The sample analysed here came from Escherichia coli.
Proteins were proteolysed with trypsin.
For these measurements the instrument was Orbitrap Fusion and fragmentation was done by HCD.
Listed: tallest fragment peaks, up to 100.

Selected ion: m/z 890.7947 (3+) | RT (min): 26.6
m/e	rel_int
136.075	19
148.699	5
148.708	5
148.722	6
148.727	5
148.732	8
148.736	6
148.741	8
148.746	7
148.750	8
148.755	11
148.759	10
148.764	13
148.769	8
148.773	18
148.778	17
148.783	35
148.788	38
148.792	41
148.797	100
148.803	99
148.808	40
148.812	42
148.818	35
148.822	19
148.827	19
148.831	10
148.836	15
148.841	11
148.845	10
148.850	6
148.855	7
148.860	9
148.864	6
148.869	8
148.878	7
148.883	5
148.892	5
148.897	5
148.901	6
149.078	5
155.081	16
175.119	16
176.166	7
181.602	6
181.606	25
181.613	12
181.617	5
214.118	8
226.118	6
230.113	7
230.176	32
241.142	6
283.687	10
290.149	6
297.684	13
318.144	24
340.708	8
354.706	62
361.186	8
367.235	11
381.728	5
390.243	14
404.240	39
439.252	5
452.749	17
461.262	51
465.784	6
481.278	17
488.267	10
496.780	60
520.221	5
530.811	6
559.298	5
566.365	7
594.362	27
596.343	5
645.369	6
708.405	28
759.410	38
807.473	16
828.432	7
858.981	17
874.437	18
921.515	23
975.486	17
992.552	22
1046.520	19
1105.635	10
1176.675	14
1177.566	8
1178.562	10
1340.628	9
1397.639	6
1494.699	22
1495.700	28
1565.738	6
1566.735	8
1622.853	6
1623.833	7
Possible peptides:
- [+229.1629]-HNINVNAIAPGYMATN[+0.9840]NTQQLR (probable, 95%)
Modified residues: a TMT 6/10/11-plex tag on the N-terminus and deamidation on N16; Elemental formula: C111[13C]4H185N34[15N]O36S; Mass error: +2.8 ppm; Matched intensity: 42%; From protein: 2-dehydro-3-deoxy-D-gluconate 5-dehydrogenase (kduD, P37769); Protein's organism: Escherichia coli; Neutral mass: 2669.362 Da; Stretches of unproven order: T18-L21
What each peak is: 136.075: imm. Y, 175.119: y1, 226.118: internal-APG, 241.142: b2^2+, 297.684: b3^2+, 318.144: internal-PGY, 354.706: b4^2+, 367.235: b1, 404.240: b5^2+, 452.749: b6-NH3^2+, 461.262: b6^2+, 481.278: b2, 488.267: b7-NH3^2+, 496.780: b7^2+, 520.221: internal-PGYMA, 566.365: a3, 594.362: b3, 645.369: y5, 708.405: b4, 759.410: y6, 807.473: b5, 874.437: y7, 921.515: b6, 975.486: y8, 992.552: b7, 1046.520: y9, 1105.635: b8, 1176.675: b9, 1177.566: y10, 1178.562: y10 iso1, 1340.628: y11, 1397.639: y12, 1494.699: y13, 1495.700: y13 iso1, 1565.738: y14, 1566.735: y14 iso1